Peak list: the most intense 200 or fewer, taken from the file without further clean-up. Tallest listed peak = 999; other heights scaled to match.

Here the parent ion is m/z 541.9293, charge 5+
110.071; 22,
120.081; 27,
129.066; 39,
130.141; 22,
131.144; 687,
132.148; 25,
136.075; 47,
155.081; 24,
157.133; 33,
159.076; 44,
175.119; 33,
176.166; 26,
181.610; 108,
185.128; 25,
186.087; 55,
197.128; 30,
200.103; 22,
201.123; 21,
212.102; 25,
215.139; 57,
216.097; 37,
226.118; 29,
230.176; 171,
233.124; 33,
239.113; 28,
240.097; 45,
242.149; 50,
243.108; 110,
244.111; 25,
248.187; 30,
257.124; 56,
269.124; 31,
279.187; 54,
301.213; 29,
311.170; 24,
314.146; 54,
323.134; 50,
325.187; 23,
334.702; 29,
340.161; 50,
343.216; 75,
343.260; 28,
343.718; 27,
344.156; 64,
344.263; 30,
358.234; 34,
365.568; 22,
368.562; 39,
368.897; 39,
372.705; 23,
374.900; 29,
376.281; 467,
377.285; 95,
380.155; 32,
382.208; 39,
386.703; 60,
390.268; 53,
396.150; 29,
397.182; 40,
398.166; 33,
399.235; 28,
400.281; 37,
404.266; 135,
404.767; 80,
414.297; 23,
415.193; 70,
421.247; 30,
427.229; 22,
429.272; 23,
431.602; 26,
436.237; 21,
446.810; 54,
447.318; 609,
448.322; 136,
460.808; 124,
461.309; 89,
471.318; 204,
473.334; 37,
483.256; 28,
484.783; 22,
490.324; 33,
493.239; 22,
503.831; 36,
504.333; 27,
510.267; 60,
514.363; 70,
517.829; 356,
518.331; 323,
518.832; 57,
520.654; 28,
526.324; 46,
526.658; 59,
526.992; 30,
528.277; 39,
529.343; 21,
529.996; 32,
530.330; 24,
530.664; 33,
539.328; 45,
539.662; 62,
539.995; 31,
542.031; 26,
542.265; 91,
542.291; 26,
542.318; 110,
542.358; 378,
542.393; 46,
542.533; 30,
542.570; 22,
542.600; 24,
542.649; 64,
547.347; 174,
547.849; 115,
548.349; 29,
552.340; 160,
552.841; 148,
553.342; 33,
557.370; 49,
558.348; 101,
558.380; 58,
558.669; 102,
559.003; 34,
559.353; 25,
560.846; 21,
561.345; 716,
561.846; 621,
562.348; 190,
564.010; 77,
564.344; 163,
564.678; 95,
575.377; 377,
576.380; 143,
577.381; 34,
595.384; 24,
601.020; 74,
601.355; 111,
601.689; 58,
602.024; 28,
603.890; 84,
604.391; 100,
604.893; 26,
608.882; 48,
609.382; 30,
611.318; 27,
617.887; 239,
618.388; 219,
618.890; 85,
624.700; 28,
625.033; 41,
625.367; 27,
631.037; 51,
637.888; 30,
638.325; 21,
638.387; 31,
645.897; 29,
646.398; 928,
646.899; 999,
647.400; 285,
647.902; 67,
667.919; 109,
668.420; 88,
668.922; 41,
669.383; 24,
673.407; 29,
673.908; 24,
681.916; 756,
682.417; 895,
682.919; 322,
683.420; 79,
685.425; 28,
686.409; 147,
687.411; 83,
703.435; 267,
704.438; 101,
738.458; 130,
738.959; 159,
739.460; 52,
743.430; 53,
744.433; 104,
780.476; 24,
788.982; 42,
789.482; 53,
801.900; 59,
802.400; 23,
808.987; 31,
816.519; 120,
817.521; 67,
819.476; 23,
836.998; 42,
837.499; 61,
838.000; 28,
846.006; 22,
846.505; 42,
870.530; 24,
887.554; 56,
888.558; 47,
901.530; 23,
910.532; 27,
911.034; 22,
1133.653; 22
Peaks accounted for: 376.281 y1+ +K[+229.1629]; 447.318 y2+ +A; 575.377 y3+ +Q; 703.435 y4+ +Q; 816.519 y5+ +L; 887.554 y6+ +A; 404.266 b3++ +[+229.1629]-K[+229.1629]GY; 460.808 b4++ +I; 517.829 b5++ +N; 561.345 b6++ +S; 617.887 b7++ +L; 646.398 b8++ +G; 681.916 b9++ +A; 738.458 b10++ +L; 788.982 b11++ +T; 846.006 b13++ +GG; 557.370 y3-H2O+; 558.348 y3-NH3+; 685.425 y4-H2O+; 686.409 y4-NH3+; 870.530 y6-NH3+; 552.340 b6-H2O++; 608.882 b7-H2O++; 637.888 b8-NH3++; 673.407 b9-NH3++; 780.476 b11-NH3++; 808.987 b12-NH3++; 836.998 b13-H2O++; 837.499 b13-NH3++; 901.530 b14-NH3++; 129.066 int. GA; 157.133 int. AL-CO; 159.076 int. TG; 185.128 int. AL; 186.087 int. GQ; 197.128 int. LT-H2O; 200.103 int. QA; 201.123 int. SL; 215.139 int. LT; 136.075 immonium Y; 130.141 reporter ion; 131.144 reporter ion; 132.148 reporter ion M+1; 377.285 y1+ M+1; 404.767 b3++ M+1; 448.322 y2+ M+1; 461.309 b4++ M+1; 518.331 b5++ M+1; 518.832 b5++ M+2; 552.841 b6-H2O++ M+1; 553.342 b6-H2O++ M+2; 561.846 b6++ M+1; 562.348 b6++ M+2; 576.380 y3+ M+1; 577.381 y3+ M+2; 609.382 b7-H2O++ M+1; 618.388 b7++ M+1; 618.890 b7++ M+2; 638.387 b8-NH3++ M+1; 646.899 b8++ M+1; 647.400 b8++ M+2; 647.902 b8++ M+3; 673.908 b9-NH3++ M+1; 682.417 b9++ M+1; 682.919 b9++ M+2; 683.420 b9++ M+3; 687.411 y4-NH3+ M+1; 704.438 y4+ M+1; 738.959 b10++ M+1; 739.460 b10++ M+2; 789.482 b11++ M+1; 817.521 y5+ M+1; 838.000 b13-NH3++ M+1; 846.505 b13++ M+1; 888.558 y6+ M+1
Rank 1: [+229.1629]-K[+229.1629]GYINSLGALTGGQALQQAK[+229.1629] 0.99
Modifications: a TMT 6/10/11-plex tag on the N-terminus, a TMT 6/10/11-plex tag on K1 and a TMT 6/10/11-plex tag on K20
Chemical formula: C112[13C]12H208N29[15N]3O34
Precursor error: +9.5 ppm
Explained intensity: 67%
Bonds covered: 16 of 19
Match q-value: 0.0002
Protein: Isocitrate lyase (aceA, P0A9G6)
Location: 63-82
Protein's organism: Escherichia coli
Measured neutral mass: 2704.610 Da

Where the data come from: Source species: Escherichia coli. The study tests how a high-abundance recombinant protein (BSA) interferes with quantification of E. coli host cell proteins in TMT-multiplexed carrier-proteome experiments. It compares MS2 and MS3 (SPS with real-time search) acquisition methods and introduces an interference detection channel to flag co-isolation and co-fragmentation. Conditions of this sample: strain: DH5-alpha; material: cell lysate digest; medium: LB broth. The protease here was trypsin. Instrument = Orbitrap Fusion; fragmentation = HCD.